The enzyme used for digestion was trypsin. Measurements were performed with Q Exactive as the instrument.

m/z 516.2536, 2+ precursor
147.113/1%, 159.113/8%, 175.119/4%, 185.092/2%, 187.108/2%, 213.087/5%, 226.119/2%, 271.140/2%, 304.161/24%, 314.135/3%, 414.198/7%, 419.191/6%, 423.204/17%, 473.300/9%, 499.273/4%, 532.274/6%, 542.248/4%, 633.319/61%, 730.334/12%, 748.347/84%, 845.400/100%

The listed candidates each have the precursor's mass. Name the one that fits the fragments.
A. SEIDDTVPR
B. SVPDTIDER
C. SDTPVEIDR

B
For the b and y ions, the match counts are 1 for A, 9 for B and 2 for C.

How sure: 99%
Ions assigned: 845.400 y7, 748.347 y6, 633.319 y5, 304.161 y2, 423.204 y7^2, 730.334 y6-H2O, 159.113 a2, 414.198 y7-H2O^2, 419.191 y3, 532.274 y4, 213.087 internal PD, 542.248 internal PDTID, 175.119 y1, 314.135 internal PDT, 185.092 internal PD-CO, 187.108 b2